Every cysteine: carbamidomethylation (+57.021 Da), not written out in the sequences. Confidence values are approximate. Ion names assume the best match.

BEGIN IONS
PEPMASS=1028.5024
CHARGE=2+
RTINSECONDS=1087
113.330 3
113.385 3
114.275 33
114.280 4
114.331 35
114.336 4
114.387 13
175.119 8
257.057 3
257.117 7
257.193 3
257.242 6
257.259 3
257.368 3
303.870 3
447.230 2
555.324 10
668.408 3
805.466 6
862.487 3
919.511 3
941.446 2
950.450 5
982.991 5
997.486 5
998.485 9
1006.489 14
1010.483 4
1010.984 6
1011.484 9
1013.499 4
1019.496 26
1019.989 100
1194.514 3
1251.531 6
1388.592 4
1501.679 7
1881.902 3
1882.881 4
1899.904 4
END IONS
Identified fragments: 175.119 [y1 +R]; 447.230 [y4 +GTN]; 1194.514 [y12]; 1251.531 [y13 +G]; 1388.592 [y14 +H]; 1501.679 [y15 +L]; 1899.904 [y19]; 950.450 [y19²⁺]; 555.324 [b5]; 668.408 [b6 +L]; 805.466 [b7 +H]; 862.487 [b8 +G]; 919.511 [b9 +G]; 941.446 [b19²⁺]; 1882.881 [y19-NH3]; 1019.496 [prec-H2O²⁺]; 1019.989 [prec-NH3²⁺]
Call: RVLGQ[+0.9840]LHGGPSSCSATGTNR
P(correct): 0.85
Modified residues: deamidation on Q5 | Chemical formula: C82H138N30O30S | Monoisotopic mass: 2054.9916 Da | Precursor error: -0.7 ppm | Source protein: Protease 1 (P15636) | Position in protein: 409-428 | Species: Achromobacter lyticus | Order not shown by the fragments: V2-Q5, P10-T16, G17-N19

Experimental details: The origin of the sample is Homo sapiens. Sample details: material: right atrium biopsy; clinical group: mitral valve regurgitation; fraction: 1. Protease: trypsin. How were the spectra acquired? On Q Exactive, using HCD.